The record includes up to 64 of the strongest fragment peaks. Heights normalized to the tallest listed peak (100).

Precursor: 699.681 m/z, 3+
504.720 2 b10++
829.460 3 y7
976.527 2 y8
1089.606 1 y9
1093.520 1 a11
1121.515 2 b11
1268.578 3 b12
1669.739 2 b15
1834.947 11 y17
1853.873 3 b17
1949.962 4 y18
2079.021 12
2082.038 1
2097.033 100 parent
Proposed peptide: FN[Deamidated]GGGHVNHSIFWTNLAPK (confidence 0.75) or FNGGGHVN[Deamidated]HSIFWTNLAPK (confidence 0.05)
The fragments leave the site open.

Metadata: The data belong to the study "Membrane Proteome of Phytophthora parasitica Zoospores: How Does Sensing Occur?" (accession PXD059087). The origin of the sample is Phytophthora nicotianae. Experimental condition: material: zoospore flagella membrane fraction; time: zoospore stage; medium: V8 liquid medium, then 2% water agar for 7 days, zoospores released in water; extract: membrane-enriched (Mem-PER), SDS-PAGE gel band in-gel tryptic digest. The enzyme used for digestion was trypsin. MS used: timsTOF Pro.